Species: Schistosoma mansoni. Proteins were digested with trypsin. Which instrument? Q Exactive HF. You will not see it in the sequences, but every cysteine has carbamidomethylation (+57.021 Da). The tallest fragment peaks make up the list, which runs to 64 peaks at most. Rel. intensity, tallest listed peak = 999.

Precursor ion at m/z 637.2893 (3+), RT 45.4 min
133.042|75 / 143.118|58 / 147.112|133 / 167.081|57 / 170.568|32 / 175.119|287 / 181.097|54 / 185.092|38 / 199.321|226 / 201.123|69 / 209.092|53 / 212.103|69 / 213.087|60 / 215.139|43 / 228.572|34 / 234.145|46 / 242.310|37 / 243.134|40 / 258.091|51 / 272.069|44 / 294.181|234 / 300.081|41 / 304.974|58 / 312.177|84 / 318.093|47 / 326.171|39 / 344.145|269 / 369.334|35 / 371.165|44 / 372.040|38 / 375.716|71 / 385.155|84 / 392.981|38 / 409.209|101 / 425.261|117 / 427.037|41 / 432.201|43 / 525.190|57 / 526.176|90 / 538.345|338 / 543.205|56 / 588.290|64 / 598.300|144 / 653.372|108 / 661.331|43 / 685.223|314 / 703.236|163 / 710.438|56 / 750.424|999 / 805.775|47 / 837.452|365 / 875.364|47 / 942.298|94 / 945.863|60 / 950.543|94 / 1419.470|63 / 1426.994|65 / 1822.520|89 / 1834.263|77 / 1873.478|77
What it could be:
* QPSDDCPCLSPDIIHR (secure, 99%)
Modifications: only the fixed ones
Molecular formula: C78H124N24O28S2
Precursor error: +0.1 ppm
Backbone bonds with an ion: 10 of 15
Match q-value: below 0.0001
Species: Schistosoma mansoni
Explained peaks:
133.042|75 (immonium C(cam)) / 143.118|58 (none) / 147.112|133 (none) / 167.081|57 (PS-H2O internal) / 170.568|32 (none) / 175.119|287 (y1+) / 181.097|54 (none) / 185.092|38 (PS internal) / 199.321|226 (none) / 201.123|69 (LS internal) / 209.092|53 (b2-NH3+) / 212.103|69 (none) / 213.087|60 (PD internal) / 215.139|43 (none) / 228.572|34 (none) / 234.145|46 (none) / 242.310|37 (none) / 243.134|40 (none) / 258.091|51 (CP internal) / 272.069|44 (none) / 294.181|234 (none) / 300.081|41 (SDD-H2O internal) / 304.974|58 (none) / 312.177|84 (y2+) / 318.093|47 (SDD internal) / 326.171|39 (PDI internal) / 344.145|269 (none) / 369.334|35 (none) / 371.165|44 (none) / 372.040|38 (none) / 375.716|71 (y6++) / 385.155|84 (none) / 392.981|38 (none) / 409.209|101 (none) / 425.261|117 (y3+) / 427.037|41 (none) / 432.201|43 (none) / 525.190|57 (b5-H2O+) / 526.176|90 (b5-NH3+) / 538.345|338 (y4+) / 543.205|56 (b5+) / 588.290|64 (none) / 598.300|144 (none) / 653.372|108 (y5+) / 661.331|43 (none) / 685.223|314 (b6-H2O+) / 703.236|163 (b6+) / 710.438|56 (none) / 750.424|999 (y6+) / 805.775|47 (none) / 837.452|365 (y7+) / 875.364|47 (none) / 942.298|94 (b8-H2O+) / 945.863|60 (none) / 950.543|94 (y8+) / 1419.470|63 (none) / 1426.994|65 (none) / 1822.520|89 (none) / 1834.263|77 (none) / 1873.478|77 (none)